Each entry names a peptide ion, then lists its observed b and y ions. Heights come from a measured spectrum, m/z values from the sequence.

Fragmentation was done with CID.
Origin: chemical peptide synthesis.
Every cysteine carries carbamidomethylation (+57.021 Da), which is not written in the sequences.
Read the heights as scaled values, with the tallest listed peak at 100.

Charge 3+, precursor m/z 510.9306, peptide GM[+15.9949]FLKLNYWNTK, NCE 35
663.864  100 = y10^2; 590.330  15 = y9^2; 492.255  8 = b8^2;
548.283  7 = y4; 205.064  5 = b2; 533.788  4 = y8^2;
711.346  4 = y5; 352.133  3 = b3; 642.316  2 = b10^2;
356.177  2 = y5^2; 410.723  2 = b7^2; 465.217  2 = b4;
362.203  2 = y3; 820.439  1 = b7; 469.740  1 = y7^2;
706.396  1 = b6; 825.389  1 = y6; 413.198  1 = y6^2;
692.840  1 = b11^2; 585.294  1 = b9^2; 353.701  1 = b6^2;
593.312  1 = b5; 938.473  1 = y7; 737.382  1 = y11^2;
274.645  1 = y4^2; 248.160  1 = y2; 983.502  1 = b8;
147.113  1 = y1; 297.159  1 = b5^2; 1066.568  1 = y8;
1179.652  1 = y9

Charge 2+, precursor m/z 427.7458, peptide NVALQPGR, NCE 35
641.373  100 = y6; 214.119  35 = b2; 570.336  25 = y5;
329.193  24 = y3; 457.252  23 = y4; 285.156  18 = b3;
398.240  17 = b4; 526.298  17 = b5; 370.724  2 = y7^2;
321.190  1 = y6^2; 680.373  1 = b7; 175.119  1 = y1;
232.140  1 = y2; 623.351  1 = b6; 740.441  1 = y7;
229.130  1 = y4^2

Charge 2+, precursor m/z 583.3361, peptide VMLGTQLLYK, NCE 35
935.556  100 = y8; 822.472  53 = y7; 231.116  35 = b2;
468.282  33 = y8^2; 310.176  17 = y2; 856.496  13 = b8;
533.802  11 = y9^2; 344.200  10 = b3; 765.451  10 = y6;
664.403  8 = y5; 1019.559  7 = b9; 423.260  6 = y3;
536.344  5 = y4; 743.412  4 = b7; 1066.597  3 = y9;
401.222  3 = b4; 630.328  2 = b6; 502.269  2 = b5;
383.229  1 = y6^2; 332.705  1 = y5^2

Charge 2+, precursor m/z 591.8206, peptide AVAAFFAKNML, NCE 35
920.499  100 = b9; 460.255  74 = b5; 460.753  74 = b9^2;
526.273  72 = b10^2; 1051.539  47 = b10; 723.386  36 = y6;
576.317  33 = y5; 505.280  23 = y4; 678.361  21 = b7;
870.454  21 = y7; 806.456  17 = b8; 556.302  13 = y10^2;
1012.528  13 = y9; 313.187  12 = b4; 607.324  12 = b6;
941.491  10 = y8; 377.185  7 = y3; 242.150  6 = b3;
263.142  6 = y2; 435.731  3 = y7^2; 171.113  2 = b2;
362.197  2 = y6^2

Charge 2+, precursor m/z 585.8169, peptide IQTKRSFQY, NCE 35
929.484  100 = y7; 495.280  53 = b8^2; 465.246  30 = y7^2;
529.275  30 = y8^2; 242.150  27 = b2; 861.494  26 = b7;
828.436  21 = y6; 700.341  19 = y5; 627.394  9 = b5;
343.198  7 = b3; 714.426  7 = b6; 457.208  7 = y3;
310.140  5 = y2; 431.251  5 = b7^2; 989.553  3 = b8;
1057.542  2 = y8; 544.240  2 = y4; 182.081  1 = y1;
414.722  1 = y6^2; 471.293  1 = b4; 236.150  1 = b4^2

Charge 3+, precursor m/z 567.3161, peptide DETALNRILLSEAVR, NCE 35
728.436  100 = y13^2; 674.383  78 = y6; 677.912  51 = y12^2;
678.362  51 = b12^2; 787.467  32 = y7; 642.393  29 = y11^2;
345.224  26 = y3; 474.267  26 = y4; 528.830  19 = y9^2;
585.851  18 = y10^2; 570.325  17 = b10^2; 713.880  17 = b13^2;
613.841  17 = b11^2; 245.077  14 = b2; 913.474  13 = b8;
763.415  13 = b14^2; 400.698  12 = b7^2; 561.299  12 = y5;
1026.558  11 = b9; 530.246  10 = b5; 346.124  10 = b3;
800.390  9 = b7; 417.162  8 = b4; 337.695  8 = y6^2;
175.119  7 = y1; 274.187  6 = y2; 644.289  5 = b6;
450.779  3 = y8^2; 900.551  3 = y8; 281.153  3 = y5^2;
1139.642  2 = b10; 237.637  1 = y4^2; 173.116  1 = y3^2;
1056.652  1 = y9; 1226.674  1 = b11; 1426.754  1 = b13;
1283.779  1 = y11; 1170.695  1 = y10